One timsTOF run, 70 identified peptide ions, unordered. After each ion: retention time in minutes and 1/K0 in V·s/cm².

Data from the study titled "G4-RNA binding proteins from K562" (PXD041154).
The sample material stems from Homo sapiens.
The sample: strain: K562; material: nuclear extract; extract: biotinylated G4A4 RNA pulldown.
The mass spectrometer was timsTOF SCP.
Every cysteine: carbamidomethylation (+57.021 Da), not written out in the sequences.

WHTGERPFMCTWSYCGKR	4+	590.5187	22.3	0.849
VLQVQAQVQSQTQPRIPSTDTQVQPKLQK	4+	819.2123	21.4	1.019
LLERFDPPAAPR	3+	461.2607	21.6	0.772
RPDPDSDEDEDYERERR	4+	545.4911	10.0	0.765
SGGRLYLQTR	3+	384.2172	14.2	0.704
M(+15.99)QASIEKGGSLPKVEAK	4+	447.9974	13.9	0.815
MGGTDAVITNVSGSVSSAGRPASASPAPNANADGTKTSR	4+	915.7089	21.3	1.035
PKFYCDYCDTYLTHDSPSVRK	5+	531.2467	20.9	0.793
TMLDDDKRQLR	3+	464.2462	13.3	0.783
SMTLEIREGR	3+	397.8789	17.8	0.735
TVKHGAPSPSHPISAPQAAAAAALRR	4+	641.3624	15.9	0.940
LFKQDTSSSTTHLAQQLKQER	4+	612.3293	17.6	0.883
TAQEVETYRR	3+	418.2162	9.9	0.711
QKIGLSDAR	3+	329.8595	11.5	0.698
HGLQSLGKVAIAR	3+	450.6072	16.7	0.770
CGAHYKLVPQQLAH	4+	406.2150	17.1	0.754
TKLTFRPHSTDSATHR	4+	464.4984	8.9	0.761
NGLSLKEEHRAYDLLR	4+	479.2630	21.1	0.799
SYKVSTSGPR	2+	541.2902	9.5	0.854
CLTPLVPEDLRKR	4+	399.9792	21.1	0.693
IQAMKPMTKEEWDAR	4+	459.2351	17.9	0.810
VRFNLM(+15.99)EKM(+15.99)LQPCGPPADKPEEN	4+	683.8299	19.9	0.805
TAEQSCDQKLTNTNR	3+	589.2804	8.9	0.822
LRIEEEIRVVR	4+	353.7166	20.7	0.719
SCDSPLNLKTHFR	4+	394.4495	18.8	0.714
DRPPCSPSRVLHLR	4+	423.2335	15.3	0.737
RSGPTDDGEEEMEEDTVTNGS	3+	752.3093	18.2	0.871
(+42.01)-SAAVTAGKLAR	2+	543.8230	17.4	0.871
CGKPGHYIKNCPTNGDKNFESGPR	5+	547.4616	10.9	0.874
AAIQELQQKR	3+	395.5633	12.7	0.698
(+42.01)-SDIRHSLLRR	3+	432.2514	16.6	0.726
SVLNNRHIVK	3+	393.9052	10.2	0.685
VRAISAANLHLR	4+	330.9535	17.4	0.705
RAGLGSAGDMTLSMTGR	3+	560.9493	22.6	0.849
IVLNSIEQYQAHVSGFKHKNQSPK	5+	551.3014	20.4	0.833
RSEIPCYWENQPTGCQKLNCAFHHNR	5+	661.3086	21.2	0.919
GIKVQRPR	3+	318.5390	7.8	0.656
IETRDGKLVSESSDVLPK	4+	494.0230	18.5	0.832
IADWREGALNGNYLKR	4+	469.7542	23.4	0.770
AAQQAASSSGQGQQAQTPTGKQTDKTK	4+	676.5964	6.2	0.841
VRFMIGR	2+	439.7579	19.0	0.773
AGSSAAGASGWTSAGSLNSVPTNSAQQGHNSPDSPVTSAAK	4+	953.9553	21.8	1.084
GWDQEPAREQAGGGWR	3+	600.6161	19.0	0.750
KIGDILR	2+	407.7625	17.3	0.749
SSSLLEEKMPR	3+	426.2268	18.8	0.760
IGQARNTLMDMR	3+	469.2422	18.6	0.735
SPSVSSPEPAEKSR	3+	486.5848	9.3	0.782
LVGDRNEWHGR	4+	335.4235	11.5	0.680
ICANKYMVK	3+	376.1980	14.0	0.678
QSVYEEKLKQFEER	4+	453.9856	22.8	0.741
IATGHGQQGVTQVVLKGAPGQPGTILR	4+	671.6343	22.9	0.924
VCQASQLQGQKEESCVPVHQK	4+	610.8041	12.8	0.881
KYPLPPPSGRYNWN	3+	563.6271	22.5	0.793
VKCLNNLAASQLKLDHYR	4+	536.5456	20.5	0.808
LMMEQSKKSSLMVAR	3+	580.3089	16.1	0.853
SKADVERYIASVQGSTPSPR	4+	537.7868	23.6	0.858
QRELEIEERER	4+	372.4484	12.2	0.702
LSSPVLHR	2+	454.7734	13.5	0.800
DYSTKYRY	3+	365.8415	15.3	0.694
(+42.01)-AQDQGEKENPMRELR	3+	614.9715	17.8	0.870
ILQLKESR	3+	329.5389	13.7	0.693
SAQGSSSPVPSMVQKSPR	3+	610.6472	15.5	0.876
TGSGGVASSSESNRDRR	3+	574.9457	5.2	0.800
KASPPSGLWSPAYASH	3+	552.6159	22.8	0.823
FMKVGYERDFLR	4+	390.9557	23.2	0.729
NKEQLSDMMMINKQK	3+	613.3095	19.9	0.874
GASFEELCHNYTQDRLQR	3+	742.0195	22.4	0.888
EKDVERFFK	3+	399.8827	17.2	0.722
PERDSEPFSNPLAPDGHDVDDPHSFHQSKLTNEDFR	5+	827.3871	23.3	1.006
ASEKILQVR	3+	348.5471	14.2	0.715